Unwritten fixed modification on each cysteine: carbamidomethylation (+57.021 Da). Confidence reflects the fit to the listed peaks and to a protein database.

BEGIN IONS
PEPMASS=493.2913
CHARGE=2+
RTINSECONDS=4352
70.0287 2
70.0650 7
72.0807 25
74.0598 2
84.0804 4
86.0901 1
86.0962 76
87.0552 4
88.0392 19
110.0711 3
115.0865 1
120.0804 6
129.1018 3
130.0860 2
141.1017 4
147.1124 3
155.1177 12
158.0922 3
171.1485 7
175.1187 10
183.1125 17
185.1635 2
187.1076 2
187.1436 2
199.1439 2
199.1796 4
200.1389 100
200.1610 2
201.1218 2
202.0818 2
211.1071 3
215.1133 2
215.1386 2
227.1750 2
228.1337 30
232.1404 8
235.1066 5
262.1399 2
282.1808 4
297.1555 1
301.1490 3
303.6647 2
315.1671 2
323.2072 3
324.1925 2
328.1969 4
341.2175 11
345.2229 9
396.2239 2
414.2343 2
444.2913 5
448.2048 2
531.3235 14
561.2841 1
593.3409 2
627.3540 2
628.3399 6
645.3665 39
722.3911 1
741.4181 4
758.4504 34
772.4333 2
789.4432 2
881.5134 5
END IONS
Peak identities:
* 200.1389 = a2
* 86.0962 = Imm-L/I
* 645.3665 = y6
* 758.4504 = y7
* 228.1337 = b2
* 72.0807 = Imm-V
* 531.3235 = y5
* 341.2175 = b3
* 175.1187 = y1
* 345.2229 = y3
* 232.1404 = y2
* 628.3399 = y6-NH3
* 444.2913 = y4
* 741.4181 = y7-NH3
* 87.0552 = a1
* 199.1796 = int. LL-CO
* 328.1969 = y3-NH3
* 301.1490 = int. NSV
* 211.1071 = b2-NH3
* 323.2072 = b3-H2O
* 158.0922 = y1-NH3
* 324.1925 = b3-NH3
* 215.1133 = y2-NH3
* 202.0818 = int. NS
* 414.2343 = int. LNSV
* 227.1750 = int. LL
* 187.1076 = int. SV
* 315.1671 = int. LNS
* 627.3540 = y6-H2O
* 297.1555 = int. LNS-H2O
Interpretation: NLLNSVIGR
ID confidence: 0.99
Mods: none | Calculated monoisotopic mass: 984.5716 Da | Precursor mass error: -3.6 ppm | Share of listed intensity explained: 75% | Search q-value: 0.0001 | Precursor neutral mass: 984.568 Da | Stretches of unproven order: N1-L2

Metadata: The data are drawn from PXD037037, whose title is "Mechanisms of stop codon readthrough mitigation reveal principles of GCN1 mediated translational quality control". Organisms in this study: Caenorhabditis elegans and Homo sapiens. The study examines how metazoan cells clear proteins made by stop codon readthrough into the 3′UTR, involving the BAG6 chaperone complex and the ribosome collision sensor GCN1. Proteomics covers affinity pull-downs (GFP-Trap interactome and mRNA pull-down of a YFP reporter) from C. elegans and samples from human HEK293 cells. Proteins were cut into peptides with trypsin. Setup: Q Exactive HF, HCD.